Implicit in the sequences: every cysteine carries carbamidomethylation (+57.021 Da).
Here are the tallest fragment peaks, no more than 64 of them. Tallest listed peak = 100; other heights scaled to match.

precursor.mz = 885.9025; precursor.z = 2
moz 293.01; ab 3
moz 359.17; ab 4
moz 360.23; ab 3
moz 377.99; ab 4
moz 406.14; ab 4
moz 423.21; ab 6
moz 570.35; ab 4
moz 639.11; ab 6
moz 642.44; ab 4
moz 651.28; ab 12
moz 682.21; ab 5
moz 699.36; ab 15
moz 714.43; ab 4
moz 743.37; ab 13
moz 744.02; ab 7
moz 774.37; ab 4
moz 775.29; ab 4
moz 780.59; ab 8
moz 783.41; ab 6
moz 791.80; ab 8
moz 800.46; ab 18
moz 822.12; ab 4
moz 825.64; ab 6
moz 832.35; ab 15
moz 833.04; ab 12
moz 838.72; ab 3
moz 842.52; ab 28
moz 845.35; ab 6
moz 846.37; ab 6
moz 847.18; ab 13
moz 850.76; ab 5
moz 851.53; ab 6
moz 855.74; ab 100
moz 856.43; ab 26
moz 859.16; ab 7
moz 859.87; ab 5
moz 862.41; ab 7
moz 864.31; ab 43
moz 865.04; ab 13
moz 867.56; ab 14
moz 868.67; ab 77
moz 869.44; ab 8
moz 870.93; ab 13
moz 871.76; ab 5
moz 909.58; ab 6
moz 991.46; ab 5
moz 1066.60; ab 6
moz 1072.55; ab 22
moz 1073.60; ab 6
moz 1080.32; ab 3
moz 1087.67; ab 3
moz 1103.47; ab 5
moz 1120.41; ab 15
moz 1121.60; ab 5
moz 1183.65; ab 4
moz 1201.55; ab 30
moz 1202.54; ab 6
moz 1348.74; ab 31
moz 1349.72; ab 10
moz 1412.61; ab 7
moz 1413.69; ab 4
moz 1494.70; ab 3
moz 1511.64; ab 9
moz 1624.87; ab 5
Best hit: [+43.0058]-QNHFEYEEYEVLK, fairly confident, 85%
PTMs: carbamylation on the N-terminus
Formula: C80H111N19O27
Theoretical neutral mass: 1769.7897 Da
Precursor error: +0.4 ppm
Share of listed intensity explained: 36%
Bond coverage: 11 of 12
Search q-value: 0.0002
Stretches of unproven order: Y9-E10
Explained peaks: 359.17 [y3], 406.14 [b3-NH3], 423.21 [b3], 570.35 [b4], 651.28 [y5], 682.21 [b5-NH3], 699.36 [b5], 743.37 [y11²⁺], 800.46 [y12²⁺], 845.35 [b6-NH3], 862.41 [b6], 909.58 [y7], 991.46 [b7], 1072.55 [y8], 1073.60 [y8+i], 1103.47 [b8-NH3], 1120.41 [b8], 1121.60 [b8+i], 1183.65 [y9-H2O], 1201.55 [y9], 1202.54 [y9+i], 1348.74 [y10], 1349.72 [y10+i], 1412.61 [b10], 1413.69 [b10+i], 1494.70 [b11-NH3], 1511.64 [b11], 1624.87 [b12]

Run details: Organism of origin: Bacillus subtilis subsp. subtilis str. 168. Cleavage enzyme: trypsin. Fragmentation: CID. MS2 resolution: low (0.5 m/z tolerance).